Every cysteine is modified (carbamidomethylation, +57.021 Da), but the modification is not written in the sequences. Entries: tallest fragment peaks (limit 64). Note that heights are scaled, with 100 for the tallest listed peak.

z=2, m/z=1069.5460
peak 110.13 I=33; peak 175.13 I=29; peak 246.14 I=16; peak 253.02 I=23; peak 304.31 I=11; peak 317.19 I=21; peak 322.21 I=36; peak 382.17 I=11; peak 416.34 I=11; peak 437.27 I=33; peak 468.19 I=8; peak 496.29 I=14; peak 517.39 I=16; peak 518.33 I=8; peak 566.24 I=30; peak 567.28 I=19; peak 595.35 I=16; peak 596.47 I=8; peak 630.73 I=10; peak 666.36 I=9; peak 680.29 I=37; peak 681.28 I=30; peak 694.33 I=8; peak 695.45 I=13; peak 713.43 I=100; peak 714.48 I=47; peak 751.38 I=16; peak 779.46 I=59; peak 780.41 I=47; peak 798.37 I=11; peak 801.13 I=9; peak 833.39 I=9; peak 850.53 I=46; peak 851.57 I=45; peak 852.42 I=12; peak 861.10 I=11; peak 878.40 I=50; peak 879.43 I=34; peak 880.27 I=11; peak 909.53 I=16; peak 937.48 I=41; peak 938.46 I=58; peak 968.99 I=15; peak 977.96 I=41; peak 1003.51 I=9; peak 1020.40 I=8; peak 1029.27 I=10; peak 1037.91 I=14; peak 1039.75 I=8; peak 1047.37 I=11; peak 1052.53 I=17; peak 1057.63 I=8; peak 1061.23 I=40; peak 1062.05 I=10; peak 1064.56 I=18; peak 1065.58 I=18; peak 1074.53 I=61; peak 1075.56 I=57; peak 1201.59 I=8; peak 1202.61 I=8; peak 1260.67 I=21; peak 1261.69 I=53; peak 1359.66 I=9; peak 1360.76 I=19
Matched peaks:
ion	m/z
y1 +R	175.13
y2 +A	246.14
y3 +A	317.19
y4 +V	416.34
y5 +T	517.39
y7 +PV	713.43
y8 +H	850.53
y9 +S	937.48
y10 +H	1074.53
y11 +W	1260.67
y12 +V	1359.66
y17++	977.96
b3 +ALH	322.21
b4 +D	437.27
b5 +E	566.24
b6 +N	680.29
b7 +V	779.46
b8 +V	878.40
b9 +W	1064.56
b10 +H	1201.59
y7-H2O	695.45
y8-NH3	833.39
y10-NH3	1057.63
b3-H2O	304.31
a7	751.38
H immonium	110.13
y7 isotope	714.48
b8 isotope	879.43
Proposed peptide: ALHDENVVWHSHPVTVAAR
Match confidence: 99%
Precursor error: -2.0 ppm; Matched intensity: 56%; Bond coverage: 16 of 18; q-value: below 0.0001; Order not fixed by the main ion series: A1-L2, P13-V14

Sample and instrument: The biological source of the sample is Salmonella phage SPN3US. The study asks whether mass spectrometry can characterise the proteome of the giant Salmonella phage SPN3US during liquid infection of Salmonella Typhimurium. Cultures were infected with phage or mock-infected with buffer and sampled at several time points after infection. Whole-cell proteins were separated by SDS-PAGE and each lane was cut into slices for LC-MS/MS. Experimental condition: material: cells; medium: M9CA medium with glucose. The protease here was trypsin. Data acquired on Orbitrap Fusion Lumos. MS2 resolution: low (0.5 m/z tolerance).